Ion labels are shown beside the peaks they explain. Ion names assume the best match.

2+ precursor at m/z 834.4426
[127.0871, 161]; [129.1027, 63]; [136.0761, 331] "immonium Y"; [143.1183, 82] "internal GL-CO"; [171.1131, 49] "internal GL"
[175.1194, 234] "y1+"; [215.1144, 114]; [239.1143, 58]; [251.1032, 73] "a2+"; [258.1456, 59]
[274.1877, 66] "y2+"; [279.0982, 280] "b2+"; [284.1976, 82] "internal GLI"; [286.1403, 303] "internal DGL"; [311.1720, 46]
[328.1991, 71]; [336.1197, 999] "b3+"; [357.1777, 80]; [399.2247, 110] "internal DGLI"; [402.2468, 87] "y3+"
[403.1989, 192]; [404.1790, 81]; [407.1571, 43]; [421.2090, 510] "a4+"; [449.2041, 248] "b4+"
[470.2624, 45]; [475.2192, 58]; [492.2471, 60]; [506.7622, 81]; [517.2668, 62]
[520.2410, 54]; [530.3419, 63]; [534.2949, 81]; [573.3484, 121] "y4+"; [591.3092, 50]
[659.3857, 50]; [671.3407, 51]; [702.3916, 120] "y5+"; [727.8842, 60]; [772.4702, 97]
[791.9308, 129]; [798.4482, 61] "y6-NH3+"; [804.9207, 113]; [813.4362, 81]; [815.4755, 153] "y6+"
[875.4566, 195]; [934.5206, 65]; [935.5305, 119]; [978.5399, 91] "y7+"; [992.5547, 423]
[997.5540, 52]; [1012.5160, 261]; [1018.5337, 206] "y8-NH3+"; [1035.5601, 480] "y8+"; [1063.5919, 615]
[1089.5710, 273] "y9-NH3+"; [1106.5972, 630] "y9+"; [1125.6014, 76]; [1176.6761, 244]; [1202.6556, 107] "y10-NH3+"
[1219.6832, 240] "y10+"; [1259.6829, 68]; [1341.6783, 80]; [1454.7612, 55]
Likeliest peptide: YDGLIAGYLEK[+43.0058]QVR
Reliability: 90%
Alternatives: n/a
Theoretical neutral mass: 1666.8679 Da
Source protein: Bifunctional purine biosynthesis protein PurH (purH, A0A0S4KW79)

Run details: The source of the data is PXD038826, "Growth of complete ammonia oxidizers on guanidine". Organism(s): Candidatus Nitrospira inopinata. The protease here was trypsin. Acquisition: HCD on Q Exactive HF.